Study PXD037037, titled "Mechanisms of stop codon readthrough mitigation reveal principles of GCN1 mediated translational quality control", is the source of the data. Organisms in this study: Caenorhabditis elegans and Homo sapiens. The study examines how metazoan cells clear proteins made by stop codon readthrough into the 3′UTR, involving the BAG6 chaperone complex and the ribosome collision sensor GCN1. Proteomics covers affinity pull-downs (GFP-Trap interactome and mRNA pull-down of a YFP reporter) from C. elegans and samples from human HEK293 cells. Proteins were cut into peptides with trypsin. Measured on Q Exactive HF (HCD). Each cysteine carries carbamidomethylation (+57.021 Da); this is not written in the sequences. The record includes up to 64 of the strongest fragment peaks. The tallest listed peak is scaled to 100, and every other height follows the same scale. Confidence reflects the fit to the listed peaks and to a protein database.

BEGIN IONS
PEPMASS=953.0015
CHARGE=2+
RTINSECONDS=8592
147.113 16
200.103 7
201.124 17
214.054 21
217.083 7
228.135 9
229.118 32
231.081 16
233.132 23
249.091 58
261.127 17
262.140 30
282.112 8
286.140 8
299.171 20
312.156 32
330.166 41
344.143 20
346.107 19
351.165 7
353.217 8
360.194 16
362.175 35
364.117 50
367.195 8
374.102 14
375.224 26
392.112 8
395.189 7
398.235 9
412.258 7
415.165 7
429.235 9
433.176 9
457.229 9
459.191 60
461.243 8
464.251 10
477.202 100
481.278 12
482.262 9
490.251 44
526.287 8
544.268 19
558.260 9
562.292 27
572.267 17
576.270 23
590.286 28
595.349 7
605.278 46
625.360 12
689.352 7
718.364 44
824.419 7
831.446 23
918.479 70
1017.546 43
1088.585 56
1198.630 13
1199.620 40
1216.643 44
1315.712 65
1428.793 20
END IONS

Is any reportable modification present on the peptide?
Yes. The peptide carries the following: oxidation on M4.

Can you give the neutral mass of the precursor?
M = (m/z − 1.00728) × 2 = 1903.988 Da.

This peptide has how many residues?
Peptide length = 17 residues.

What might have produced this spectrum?
1. IDTM[+15.9949]IVQAVSLLDDLDK [near certain, 99%]

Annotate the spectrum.
147.11: y1+; 200.10: QA internal; 201.12: a2+; 217.08: DT internal; 228.14: VQ internal; 229.12: b2+; 231.08: TM[+15.9949]-H2O internal; 233.13: M[+15.9949]I-CO internal; 249.09: TM[+15.9949] internal; 261.13: M[+15.9949]I internal; 262.14: y2+; 299.17: VQA internal; 312.16: b3-H2O+; 330.17: b3+; 344.14: LDD internal; 346.11: DTM[+15.9949]-H2O internal; 360.19: M[+15.9949]IV internal; 362.18: TM[+15.9949]I internal; 364.12: DTM[+15.9949] internal; 375.22: y3+; 412.26: IVQA internal; 429.24: SLLD internal; 457.23: LLDD internal; 459.19: b4-H2O+; 461.24: TM[+15.9949]IV internal; 477.20: b4+; 490.25: y4+; 526.29: b5-CH4SO+; 562.29: a5+; 590.29: b5+; 605.28: y5+; 625.36: b6-CH4SO+; 689.35: b6+; 718.36: y6+; 831.45: y7+; 918.48: y8+; 1017.55: y9+; 1088.59: y10+; 1198.63: y11-H2O+; 1199.62: y11-NH3+; 1216.64: y11+; 1315.71: y12+; 1428.79: y13+

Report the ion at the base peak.
The peak at m/z 477.202 comes from b4+, that is, the first 4 residues (IDTM), charge 1+.

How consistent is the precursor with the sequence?
That is an error of +3.8 ppm, since the calculated m/z is 952.9979.

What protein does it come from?
Nop domain-containing protein (nol-58, O45012, Caenorhabditis elegans), residues 156 to 172.

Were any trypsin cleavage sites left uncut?
No, none.